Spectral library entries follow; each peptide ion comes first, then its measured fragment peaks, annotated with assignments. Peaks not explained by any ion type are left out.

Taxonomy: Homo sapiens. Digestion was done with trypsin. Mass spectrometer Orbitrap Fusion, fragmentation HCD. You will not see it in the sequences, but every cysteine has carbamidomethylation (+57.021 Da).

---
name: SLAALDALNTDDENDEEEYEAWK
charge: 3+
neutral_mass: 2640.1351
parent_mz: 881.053
mz: [102.055, 129.102, 130.086, 136.076, 147.113, 159.092, 173.129, 185.129, 201.124, 216.098, 217.082, 228.135, 229.119, 245.077, 254.150, 256.166, 259.093, 272.161, 293.114, 300.156, 325.188, 333.193, 343.199, 371.194, 404.230, 428.288, 438.273, 446.152, 456.283, 533.274, 553.301, 571.310, 624.339, 642.349, 696.339, 737.424, 755.435, 825.382, 954.426, 1065.464, 1083.469, 1198.497, 1312.543, 1441.581, 1442.591, 1556.607]
h: [128, 92, 161, 239, 376, 126, 999, 72, 707, 107, 112, 74, 75, 154, 75, 88, 114, 665, 117, 204, 207, 542, 515, 202, 545, 74, 115, 66, 199, 395, 142, 190, 235, 269, 440, 120, 141, 429, 543, 96, 347, 305, 228, 82, 104, 100]
label: ["immonium E", "y1-H2O", "y1-NH3", "immonium Y", "y1", "immonium W", "a2", "internal LA", "b2", "internal NT", "internal TD", "internal LN", "internal LD", "internal DE", "b3-H2O", "internal LAA", "internal EE", "b3", "internal EY", "internal ALD", "b4-H2O", "y2", "b4", "internal AALD", "y3", "a5", "b5-H2O", "internal NTDD", "b5", "y4", "b6-H2O", "b6", "b7-H2O", "b7", "y5", "b8-H2O", "b8", "y6", "y7", "y8-H2O", "y8", "y9", "y10", "y11", "y11 M+1", "y12"]
Confidence: secure